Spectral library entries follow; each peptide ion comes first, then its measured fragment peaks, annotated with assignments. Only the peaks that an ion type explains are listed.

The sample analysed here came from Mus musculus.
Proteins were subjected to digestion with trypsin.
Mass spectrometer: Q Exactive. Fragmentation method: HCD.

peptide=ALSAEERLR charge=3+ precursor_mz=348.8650
84.045 : 5 imm. E-18
86.097 : 49 imm. L/I
102.056 : 4 imm. E
112.087 : 2 imm. R-17
131.082 : 8 internal SA-28
141.066 : 2 internal SA-18
157.134 : 39 a2
158.093 : 1 y1-17
159.077 : 5 internal SA
173.128 : 2 internal LS-28
175.119 : 10 y1
185.129 : 8 b2
201.124 : 1 internal LS
222.656 : 5 y3^2
287.178 : 10 y4^2
288.206 : 2 y2
351.700 : 2 y5^2
387.218 : 6 y6^2
421.728 : 3 y7-18^2
422.224 : 2 y7-17^2
427.277 : 1 y3-17
430.734 : 100 y7^2
478.270 : 5 y8-18^2
487.276 : 14 y8^2
556.324 : 3 y4-17
685.364 : 5 y5-17
756.400 : 1 y6-17
Estimated confidence: 99%

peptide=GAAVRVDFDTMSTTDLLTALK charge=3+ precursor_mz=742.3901
217.082 : 10 internal DT
260.198 : 14 y2
331.234 : 19 y3
432.285 : 33 y4
455.274 : 9 b5
507.755 : 19 b10-18^2
516.761 : 29 b10^2
545.367 : 19 y5
658.451 : 20 y6
669.370 : 25 b7
773.481 : 34 y7
816.432 : 17 b8
874.528 : 62 y8
931.465 : 74 b9
975.576 : 46 y9
1014.502 : 43 b10-18
1032.514 : 100 b10
1062.608 : 98 y10
1163.553 : 28 b11
1232.576 : 11 b12-18
1250.576 : 9 b12
Estimated confidence: 99%

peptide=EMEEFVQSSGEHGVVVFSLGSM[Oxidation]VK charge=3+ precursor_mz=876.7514
201.124 : 10 internal SL
233.096 : 72 a2
241.083 : 39 internal EE-18
243.081 : 34 b2-18
259.092 : 71 internal EE
261.091 : 39 b2
372.124 : 52 b3-18
388.151 : 16 internal EEF-18
390.133 : 28 b3
406.162 : 24 internal EEF
501.166 : 83 b4-18
519.179 : 10 b4
537.272 : 30 y5
648.231 : 40 b5-18
650.351 : 18 y6
688.372 : 22 y13^2
737.391 : 40 y7
765.315 : 18 b6
781.412 : 15 y15^2
820.456 : 24 y8-64
824.926 : 33 y16^2
836.436 : 23 y17-64^2
868.440 : 93 y17^2
884.451 : 60 y8
900.466 : 24 y18-64^2
923.463 : 31 y18-18^2
923.959 : 83 y18-17^2
932.467 : 69 y18^2
950.005 : 25 y19-64^2
973.495 : 10 y19-17^2
982.004 : 100 y19^2
1055.537 : 83 y20^2
1082.597 : 36 y10
1111.036 : 17 y21-18^2
1120.049 : 41 y21^2
1152.575 : 23 y22-64^2
1184.580 : 38 y22^2
1238.680 : 30 y12
Estimated confidence: 99%

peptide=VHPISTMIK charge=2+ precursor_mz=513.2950
72.082 : 4 imm. V
84.082 : 5 imm. K-17
86.097 : 10 imm. L/I
104.053 : 2 imm. M
110.072 : 22 imm. H
129.103 : 7 y1-18
130.087 : 4 y1-17
147.113 : 8 y1
183.150 : 4 internal PI-28
209.140 : 25 a2
211.144 : 2 internal PI
237.135 : 100 b2
260.198 : 3 y2
280.166 : 1 internal PIS-18
298.177 : 3 internal PIS
302.118 : 1 internal STM-18
320.128 : 1 internal STM
391.238 : 3 y3
395.231 : 5 y7^2
399.224 : 4 internal PIST
433.212 : 3 internal ISTM
454.756 : 3 y8-18^2
463.761 : 11 y8^2
492.281 : 3 y4
530.265 : 11 internal PISTM
579.319 : 7 y5
643.350 : 7 internal PISTMI
692.403 : 2 y6
766.394 : 1 b7
771.448 : 2 y7-18
789.455 : 76 y7
Estimated confidence: 99%